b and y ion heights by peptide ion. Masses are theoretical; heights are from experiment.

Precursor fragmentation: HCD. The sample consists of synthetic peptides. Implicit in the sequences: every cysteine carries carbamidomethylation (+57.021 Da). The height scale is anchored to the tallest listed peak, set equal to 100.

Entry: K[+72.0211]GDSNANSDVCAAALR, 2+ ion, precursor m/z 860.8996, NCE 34
175.119 100 y1
258.145 32 b2
288.203 18 y2
359.240 28 y3
373.172 58 b3
430.277 24 y4
460.204 17 b4
501.314 28 y5
574.247 10 b5
645.284 18 b6
759.327 3 b7
961.386 3 b9
1520.676 16 y15

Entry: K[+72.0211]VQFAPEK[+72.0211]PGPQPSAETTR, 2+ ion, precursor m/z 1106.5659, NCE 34
175.119 6 y1
300.192 21 b2
377.214 5 y3
428.250 26 b3
575.319 13 b4
646.356 11 b5
761.379 20 y7
986.490 9 y9
1043.512 11 y10
1140.564 100 y11
1340.680 15 y12
1566.776 81 y14
1637.813 14 y15
1784.881 6 y16

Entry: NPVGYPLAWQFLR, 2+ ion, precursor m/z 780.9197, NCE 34
175.119 11 y1
212.103 12 b2
288.203 2 y2
311.171 16 b3
368.193 14 b4
435.271 3 y3
515.795 5 y8++
531.256 3 b5
563.330 4 y4
597.327 1 y9++
749.409 9 y5
820.446 11 y6
933.531 6 y7
1030.583 100 y8
1193.647 14 y9
1250.668 61 y10
1349.736 10 y11

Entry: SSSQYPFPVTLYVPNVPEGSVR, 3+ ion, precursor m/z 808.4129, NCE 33
175.071 6 b2
175.119 23 y1
262.103 2 b3
322.672 2 y6++
390.162 2 b4
418.241 6 y4
477.754 8 y9++
547.283 3 y5
553.225 7 b5
644.336 37 y6
650.278 5 b6
743.405 6 y7
797.346 5 b7
857.448 10 y8
954.500 100 y9
993.468 4 b9
1053.569 14 y10
1207.599 5 b11
1216.632 5 y11
1430.764 4 y13

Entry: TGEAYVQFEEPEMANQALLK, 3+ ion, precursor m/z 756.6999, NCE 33
147.113 33 y1
159.076 18 b2
260.197 30 y2
288.119 24 b3
359.156 29 b4
373.281 20 y3
444.318 23 y4
522.219 31 b5
557.800 57 y10++
572.377 12 y5
621.288 30 b6
686.420 45 y6
749.346 18 b7
757.457 86 y7
888.497 79 y8
896.415 10 b8
1017.540 33 y9
1025.457 9 b9
1114.593 100 y10
1154.500 10 b10
1243.635 13 y11
1372.678 4 y12
1380.595 4 b12
1519.746 5 y13

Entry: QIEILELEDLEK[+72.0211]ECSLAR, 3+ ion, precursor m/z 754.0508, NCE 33
175.119 51 y1
242.150 100 b2
371.193 75 b3
484.277 44 b4
597.361 21 b5
726.403 12 b6
839.487 13 b7